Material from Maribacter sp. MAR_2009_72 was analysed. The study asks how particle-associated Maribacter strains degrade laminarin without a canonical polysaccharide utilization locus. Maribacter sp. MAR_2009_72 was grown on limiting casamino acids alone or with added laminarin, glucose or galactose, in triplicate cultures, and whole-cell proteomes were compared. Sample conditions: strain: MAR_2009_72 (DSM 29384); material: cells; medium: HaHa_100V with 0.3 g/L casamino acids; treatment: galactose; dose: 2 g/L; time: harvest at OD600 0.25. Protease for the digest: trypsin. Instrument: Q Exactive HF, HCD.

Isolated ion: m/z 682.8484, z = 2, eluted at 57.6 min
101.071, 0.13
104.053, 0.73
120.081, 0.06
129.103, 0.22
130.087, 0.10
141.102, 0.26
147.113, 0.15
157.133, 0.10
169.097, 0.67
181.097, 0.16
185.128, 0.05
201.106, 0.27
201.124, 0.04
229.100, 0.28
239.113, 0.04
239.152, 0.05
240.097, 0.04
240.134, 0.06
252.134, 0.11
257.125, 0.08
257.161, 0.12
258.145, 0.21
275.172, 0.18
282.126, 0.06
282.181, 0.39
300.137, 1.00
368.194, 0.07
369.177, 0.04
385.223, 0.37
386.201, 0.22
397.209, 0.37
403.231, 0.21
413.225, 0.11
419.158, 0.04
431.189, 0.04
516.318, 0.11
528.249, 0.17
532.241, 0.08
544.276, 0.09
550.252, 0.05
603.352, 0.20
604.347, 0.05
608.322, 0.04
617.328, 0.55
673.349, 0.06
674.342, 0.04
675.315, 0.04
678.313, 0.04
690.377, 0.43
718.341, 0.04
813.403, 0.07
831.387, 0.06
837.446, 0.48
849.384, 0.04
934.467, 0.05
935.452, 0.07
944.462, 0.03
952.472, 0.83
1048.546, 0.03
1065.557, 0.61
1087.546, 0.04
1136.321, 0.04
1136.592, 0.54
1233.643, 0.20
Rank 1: MPALDFSSIQQK
Confidence: near certain, 99%
Next best: nothing close
PTMs: none
Formula: C60H97N15O19S
Precursor mass error: +1.2 ppm
Explained intensity: 87%
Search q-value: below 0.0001
Precursor neutral mass: 1363.682 Da
Order taken from the database: none
Identified fragments:
- 147.11: y1+
- 275.17: y2+
- 403.23: y3+
- 516.32: y4+
- 603.35: y5+
- 690.38: y6+
- 837.45: y7+
- 952.47: y8+
- 1065.56: y9+
- 1136.59: y10+
- 1233.64: y11+
- 617.33: y11++
- 229.10: b2+
- 300.14: b3+
- 413.23: b4+
- 528.25: b5+
- 675.32: b6+
- 849.38: b8+
- 129.10: y1-H2O+
- 130.09: y1-NH3+
- 257.16: y2-H2O+
- 258.15: y2-NH3+
- 386.20: y3-NH3+
- 673.35: y6-NH3+
- 934.47: y8-H2O+
- 935.45: y8-NH3+
- 608.32: y11-H2O++
- 282.13: b3-H2O+
- 944.46: b9-H2O+
- 201.11: a2+
- 141.10: int PA-CO
- 157.13: int AL-CO
- 169.10: int PA
- 185.13: int AL
- 201.12: int SI
- 257.13: int QQ
- 282.18: int PAL
- 397.21: int PALD
- 544.28: int PALDF
- 101.07: imm Q
- 104.05: imm M
- 120.08: imm F